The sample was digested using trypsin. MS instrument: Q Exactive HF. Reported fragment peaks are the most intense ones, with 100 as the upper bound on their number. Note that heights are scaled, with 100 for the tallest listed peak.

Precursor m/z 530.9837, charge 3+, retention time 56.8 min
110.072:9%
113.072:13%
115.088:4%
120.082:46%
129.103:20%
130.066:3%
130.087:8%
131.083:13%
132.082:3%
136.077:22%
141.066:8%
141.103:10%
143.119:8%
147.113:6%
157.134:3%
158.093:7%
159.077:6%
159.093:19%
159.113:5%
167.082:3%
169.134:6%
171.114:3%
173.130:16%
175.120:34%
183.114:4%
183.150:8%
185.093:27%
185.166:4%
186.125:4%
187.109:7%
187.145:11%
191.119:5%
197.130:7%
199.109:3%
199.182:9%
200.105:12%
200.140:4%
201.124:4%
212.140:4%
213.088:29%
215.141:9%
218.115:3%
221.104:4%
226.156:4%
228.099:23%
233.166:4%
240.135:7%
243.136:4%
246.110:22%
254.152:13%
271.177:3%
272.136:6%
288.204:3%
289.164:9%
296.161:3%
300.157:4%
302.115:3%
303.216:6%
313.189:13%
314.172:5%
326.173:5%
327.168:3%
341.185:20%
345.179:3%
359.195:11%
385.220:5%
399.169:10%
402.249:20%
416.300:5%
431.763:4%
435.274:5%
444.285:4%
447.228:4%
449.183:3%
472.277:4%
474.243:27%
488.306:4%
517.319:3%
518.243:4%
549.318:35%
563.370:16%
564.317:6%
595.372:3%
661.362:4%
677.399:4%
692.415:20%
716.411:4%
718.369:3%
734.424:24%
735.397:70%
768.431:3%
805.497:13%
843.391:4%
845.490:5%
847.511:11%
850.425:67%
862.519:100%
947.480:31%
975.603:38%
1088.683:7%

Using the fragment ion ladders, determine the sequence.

Given a precursor m/z of 530.9837 and a charge of 3+, the neutral mass equals 1589.929 Da.

The y-ion series, read from the C-terminus, with a start of 19.018 (water plus a proton):
y1 147.113: +128.095 = K
y2 303.216: +156.103 = R
y3 416.300: +113.084 = L/I
y4 563.370: +147.070 = F
y5 692.415: +129.045 = E
y6 805.497: +113.082 = L/I
y7 862.519: +57.022 = G
y8 975.603: +113.084 = L/I
y9 1088.683: +113.080 = L/I
The last y ion falls 502.25 short of MH+, which corresponds to an unresolved gap

For the b series, read from the N-terminus and start from a proton (1.007):
b2 159.077: +158.070 = tentatively A + S, or G + T, order unknown
b4 345.179: +186.102 = tentatively S + V, order unknown

From b 345.179, y 1088.683 and the neutral mass: 158.08 = tentatively A + S, or G + T, order unknown

What the steps support is <158.070><186.102><158.08>LLGLEFLRK; they leave the rest open. L is written for L/I.

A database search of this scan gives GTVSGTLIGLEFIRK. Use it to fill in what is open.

158.070 Da is GT, whose residues add up to 158.069.
186.102 Da is VS, whose residues add up to 186.100.
158.08 Da is GT, whose residues add up to 158.069.
Calculated mass 1589.914 Da; observed 1589.929 Da.

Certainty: 99%
Labelled peaks: y7 at 862.519; F immonium at 120.082; y8 at 975.603; int. SGT-H2O at 228.099; int. SGT at 246.110; y1-H2O at 129.103; y5 at 692.415; y4 at 563.370; a2 at 131.083; y6 at 805.497; int. SGTL at 359.195; b2-H2O at 141.066; y1-NH3 at 130.087; y9 at 1088.683; b3-H2O at 240.135; y2 at 303.216; b2 at 159.077; y1 at 147.113; y7-NH3 at 845.490; y3 at 416.300; y7^2 at 431.763; y3-NH3^2 at 200.140; int. GLE at 300.157; y8^2 at 488.306; int. GLEF at 447.228; b4 at 345.179; b4-H2O at 327.168; b9-H2O at 768.431; y10^2 at 595.372